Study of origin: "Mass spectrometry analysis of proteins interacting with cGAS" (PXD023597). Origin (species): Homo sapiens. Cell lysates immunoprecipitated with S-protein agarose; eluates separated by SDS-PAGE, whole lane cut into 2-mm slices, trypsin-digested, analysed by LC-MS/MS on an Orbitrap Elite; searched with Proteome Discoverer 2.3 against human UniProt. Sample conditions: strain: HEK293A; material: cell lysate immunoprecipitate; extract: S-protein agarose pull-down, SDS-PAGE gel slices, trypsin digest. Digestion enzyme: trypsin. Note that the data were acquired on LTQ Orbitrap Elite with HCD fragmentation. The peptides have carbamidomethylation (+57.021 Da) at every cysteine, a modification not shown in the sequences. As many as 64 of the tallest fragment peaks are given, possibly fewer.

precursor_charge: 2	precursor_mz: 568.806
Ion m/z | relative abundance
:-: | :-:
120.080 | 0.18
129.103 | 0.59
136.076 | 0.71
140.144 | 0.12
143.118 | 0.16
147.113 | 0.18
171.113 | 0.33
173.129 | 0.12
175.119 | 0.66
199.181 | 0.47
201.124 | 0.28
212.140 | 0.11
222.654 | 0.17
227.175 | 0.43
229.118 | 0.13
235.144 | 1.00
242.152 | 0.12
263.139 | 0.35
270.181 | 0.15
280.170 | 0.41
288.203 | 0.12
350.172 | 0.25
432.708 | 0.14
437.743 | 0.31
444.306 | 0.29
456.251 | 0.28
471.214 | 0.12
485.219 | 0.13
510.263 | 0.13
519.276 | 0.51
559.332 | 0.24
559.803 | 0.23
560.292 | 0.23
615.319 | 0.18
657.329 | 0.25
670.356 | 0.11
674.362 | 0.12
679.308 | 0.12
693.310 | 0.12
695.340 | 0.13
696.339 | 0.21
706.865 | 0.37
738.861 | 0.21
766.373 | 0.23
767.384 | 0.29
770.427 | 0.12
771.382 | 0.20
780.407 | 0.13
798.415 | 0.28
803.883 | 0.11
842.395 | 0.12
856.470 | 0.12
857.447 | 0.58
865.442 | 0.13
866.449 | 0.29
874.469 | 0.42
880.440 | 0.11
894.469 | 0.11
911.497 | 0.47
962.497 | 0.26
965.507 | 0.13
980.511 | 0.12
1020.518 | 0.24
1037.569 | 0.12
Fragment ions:
* 175.119 = y1+ +R
* 444.306 = y3+ +IR
* 559.332 = y4+ +D
* 280.170 = y4++
* 674.362 = y5+ +D
* 874.469 = y7+ +SL
* 437.743 = y7++
* 519.276 = y8++ +Y
* 263.139 = b2+ +VY
* 350.172 = b3+ +S
* 693.310 = b6+ +LDD
* 962.497 = b8+ +IR
* 657.329 = y5-NH3+
* 770.427 = y6-NH3+
* 856.470 = y7-H2O+
* 857.447 = y7-NH3+
* 1020.518 = y8-NH3+
* 510.263 = y8-H2O++
* 235.144 = a2+
* 559.803 = prec-H2O++
* 560.292 = prec-NH3++
* 173.129 = internal SL-CO
* 201.124 = internal SL
* 229.118 = internal LD
* 136.076 = Y immonium
Rank 1: VYSLDDIRR (99%)
Calculated mass: 1135.5986 Da
Backbone bonds with an ion: 7 of 8
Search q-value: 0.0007
From protein: DNA replication licensing factor MCM6 (MCM6, Q14566)
Protein's organism: Homo sapiens
Precursor neutral mass: 1135.597 Da
Residues the ladder does not order: I7-R8